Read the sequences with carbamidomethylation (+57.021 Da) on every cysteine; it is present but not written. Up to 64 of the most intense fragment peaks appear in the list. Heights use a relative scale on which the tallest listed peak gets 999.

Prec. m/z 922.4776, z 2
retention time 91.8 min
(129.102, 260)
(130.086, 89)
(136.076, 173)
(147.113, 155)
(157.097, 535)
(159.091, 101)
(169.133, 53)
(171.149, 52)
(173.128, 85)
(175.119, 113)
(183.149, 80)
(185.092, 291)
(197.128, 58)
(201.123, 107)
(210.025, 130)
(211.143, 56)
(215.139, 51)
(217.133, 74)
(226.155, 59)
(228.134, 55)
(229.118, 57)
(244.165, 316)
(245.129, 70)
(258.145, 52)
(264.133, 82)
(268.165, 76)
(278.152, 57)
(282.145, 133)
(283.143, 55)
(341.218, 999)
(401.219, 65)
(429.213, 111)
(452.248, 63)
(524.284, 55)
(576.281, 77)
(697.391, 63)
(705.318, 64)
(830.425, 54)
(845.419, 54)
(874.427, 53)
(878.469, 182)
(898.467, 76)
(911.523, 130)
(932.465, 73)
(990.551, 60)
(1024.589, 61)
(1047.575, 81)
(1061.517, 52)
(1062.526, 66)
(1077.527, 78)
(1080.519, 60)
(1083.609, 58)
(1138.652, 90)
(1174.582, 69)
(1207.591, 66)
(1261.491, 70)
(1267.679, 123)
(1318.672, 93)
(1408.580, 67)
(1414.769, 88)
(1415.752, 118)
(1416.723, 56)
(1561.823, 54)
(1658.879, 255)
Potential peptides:
  SPPFFENLTLDLQPPK selected as M+1, 0.90
Modifications: none | Monoisotopic mass: 1841.9564 Da | Intensity explained: 66% | From protein: Cytoplasmic aconitate hydratase (ACO1, P21399) | Residues: 645-660 | Species: Homo sapiens | Observed mass: 1842.941 Da (M+1 peak)
Interpreted peaks:
129.10	y(1)-H2O
130.09	y(1)-NH3
147.11	y(1)
157.10	a(2)
185.09	b(2)
197.13	int LT-H2O
201.12	int LD-CO
215.14	int LT
217.13	int PF-CO
226.16	y(2)-H2O
228.13	int NL
229.12	int LD
244.17	y(2)
245.13	int PF
264.13	b(3)-H2O
282.15	b(3)
341.22	y(3)
401.22	a(4)
429.21	b(4)
452.25	y(4)-NH3
576.28	b(5)
697.39	y(6)
705.32	b(6)
878.47	y(15)^2
911.52	y(8)
1138.65	y(10)
1267.68	y(11)
1414.77	y(12)
1561.82	y(13)
1658.88	y(14)

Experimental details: This one is from Homo sapiens. Conditions of this sample: material: lung tissue; clinical group: lung adenocarcinoma tumor; method: nanoLC-MS/MS, Q Exactive Plus, data-dependent, label-free. Protease: trypsin. Fragmentation method: HCD.